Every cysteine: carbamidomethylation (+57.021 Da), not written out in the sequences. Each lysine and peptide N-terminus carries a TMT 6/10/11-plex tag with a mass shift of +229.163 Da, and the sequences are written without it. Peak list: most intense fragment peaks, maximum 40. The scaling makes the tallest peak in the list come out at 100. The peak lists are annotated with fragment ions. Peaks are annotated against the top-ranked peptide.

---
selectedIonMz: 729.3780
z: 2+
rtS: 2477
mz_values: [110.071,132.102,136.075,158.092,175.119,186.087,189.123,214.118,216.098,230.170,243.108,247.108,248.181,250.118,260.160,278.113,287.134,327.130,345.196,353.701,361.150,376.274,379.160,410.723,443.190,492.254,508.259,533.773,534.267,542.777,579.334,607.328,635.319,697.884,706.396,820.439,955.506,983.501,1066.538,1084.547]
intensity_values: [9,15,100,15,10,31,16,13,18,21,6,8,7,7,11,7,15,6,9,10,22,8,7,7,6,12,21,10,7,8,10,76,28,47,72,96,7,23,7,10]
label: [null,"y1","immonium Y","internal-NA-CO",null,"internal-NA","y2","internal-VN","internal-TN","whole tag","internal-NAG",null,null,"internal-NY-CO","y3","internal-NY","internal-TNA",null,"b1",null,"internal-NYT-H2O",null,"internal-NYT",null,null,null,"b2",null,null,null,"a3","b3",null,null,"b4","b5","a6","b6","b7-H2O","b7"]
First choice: DYVVNYTNAGL
Est. probability: 99%
Modifications: only the fixed ones
Chemical formula: C63[13C]4H101N14[15N]O21
Monoisotopic mass: 1456.7401 Da
Precursor mass error: +0.9 ppm
Intensity explained: 78%
Bonds covered: 10 of 10
Precursor neutral mass: 1456.741 Da
Order not shown by the fragments: none

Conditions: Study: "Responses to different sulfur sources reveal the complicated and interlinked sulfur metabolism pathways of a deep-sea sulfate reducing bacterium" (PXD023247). Sample: Oceanidesulfovibrio marinus. Experimental condition: run type: fraction series; strain: CS1; material: cells. enzyme=trypsin. How were the spectra acquired? On Q Exactive Plus, using HCD.